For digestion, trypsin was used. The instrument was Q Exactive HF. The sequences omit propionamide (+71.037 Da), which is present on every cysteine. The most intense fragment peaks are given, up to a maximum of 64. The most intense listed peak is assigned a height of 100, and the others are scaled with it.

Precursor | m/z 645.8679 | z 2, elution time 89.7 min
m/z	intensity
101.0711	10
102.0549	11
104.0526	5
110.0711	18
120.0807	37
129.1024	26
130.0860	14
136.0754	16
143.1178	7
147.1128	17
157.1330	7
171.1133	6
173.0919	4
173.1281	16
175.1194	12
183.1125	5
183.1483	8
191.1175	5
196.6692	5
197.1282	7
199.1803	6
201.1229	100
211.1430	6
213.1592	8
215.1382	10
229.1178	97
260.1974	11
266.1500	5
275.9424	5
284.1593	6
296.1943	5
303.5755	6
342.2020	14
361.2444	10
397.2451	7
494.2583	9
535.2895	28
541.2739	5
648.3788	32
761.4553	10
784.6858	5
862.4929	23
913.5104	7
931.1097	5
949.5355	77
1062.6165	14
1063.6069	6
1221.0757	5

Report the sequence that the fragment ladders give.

Precursor m/z 645.8679 at 2+ works out to 1289.721 Da neutral mass.

y series (read from the C-terminus; start 19.018, water plus a proton):
y1 147.1128: +128.0950 = K
y2 260.1974: +113.0846 = L/I
y3 361.2444: +101.0470 = T
y4 535.2895: +174.0451 = C(+71.04)
y5 648.3788: +113.0893 = L/I
y6 761.4553: +113.0765 = L/I
y7 862.4929: +101.0376 = T
y8 949.5355: +87.0426 = S
y9 1062.6165: +113.0810 = L/I
Last y ion to whole peptide (MH+): 228.11 = possibly D + L/I, or E + V, or M + P (order not shown)

b-ion ladder, read starting at the N-terminus, from a single proton (1.007):
b2 229.1178: +228.1105 = possibly D + L/I, or E + V, or M + P (order not shown)
b3 342.2020: +113.0842 = L/I

These steps get as far as <gap 228.1105>LSTLLCTLK, leaving the gaps open. L is written for L/I.

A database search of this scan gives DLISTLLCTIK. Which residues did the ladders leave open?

DL accounts for the 228.1105 gap (calc. 228.111).
Its calculated mass is 1289.726 Da, and the precursor gives 1289.721.

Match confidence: 99%
Peak annotations: {"y1-H2O": 129.1024, "y1-NH3": 130.0860, "y1": 147.1128, "internal-TL-H2O": 197.1282, "a2": 201.1229, "internal-TL": 215.1382, "b2": 229.1178, "y2": 260.1974, "b3": 342.2020, "y3": 361.2444, "y4": 535.2895, "y5": 648.3788, "y6": 761.4553, "y7": 862.4929, "y8": 949.5355, "y9": 1062.6165}